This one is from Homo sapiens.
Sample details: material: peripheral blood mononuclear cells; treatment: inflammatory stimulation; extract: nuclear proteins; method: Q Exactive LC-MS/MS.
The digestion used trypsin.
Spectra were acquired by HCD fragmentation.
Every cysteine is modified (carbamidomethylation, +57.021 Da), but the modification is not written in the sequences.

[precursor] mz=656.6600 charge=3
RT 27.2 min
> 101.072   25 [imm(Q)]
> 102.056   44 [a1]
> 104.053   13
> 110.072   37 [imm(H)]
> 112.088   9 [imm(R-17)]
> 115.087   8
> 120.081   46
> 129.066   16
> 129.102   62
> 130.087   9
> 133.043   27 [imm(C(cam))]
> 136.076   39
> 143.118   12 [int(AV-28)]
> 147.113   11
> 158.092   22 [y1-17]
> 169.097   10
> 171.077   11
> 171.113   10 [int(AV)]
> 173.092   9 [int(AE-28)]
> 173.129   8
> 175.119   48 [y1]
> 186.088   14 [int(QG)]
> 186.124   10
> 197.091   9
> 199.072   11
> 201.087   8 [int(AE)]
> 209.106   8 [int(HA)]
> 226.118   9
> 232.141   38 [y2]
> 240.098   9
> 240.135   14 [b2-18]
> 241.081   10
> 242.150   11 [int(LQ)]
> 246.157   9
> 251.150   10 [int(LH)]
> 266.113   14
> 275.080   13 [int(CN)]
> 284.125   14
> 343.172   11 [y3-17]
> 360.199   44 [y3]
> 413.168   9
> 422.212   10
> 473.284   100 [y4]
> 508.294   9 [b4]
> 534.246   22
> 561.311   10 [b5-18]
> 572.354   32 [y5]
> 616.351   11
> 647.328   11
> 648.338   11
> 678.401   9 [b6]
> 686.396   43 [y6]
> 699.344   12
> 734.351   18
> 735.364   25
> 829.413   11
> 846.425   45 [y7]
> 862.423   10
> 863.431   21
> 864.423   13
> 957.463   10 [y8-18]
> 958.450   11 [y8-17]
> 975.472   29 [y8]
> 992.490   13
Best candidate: EKLHAVN(deam)AEECNVLQGR
Probability correct: 0.95
Modifications: deamidation on N7
Precursor mass error: +2.6 ppm
Matched intensity: 58%
Backbone bonds with an ion: 10 of 16
Protein: Enoyl-CoA delta isomerase 2 (ECI2, O75521)
Location: 358-374
Protein's organism: Homo sapiens
Neutral mass: 1966.958 Da
Stretches of unproven order: E1-H4, A5-V6, N7-E9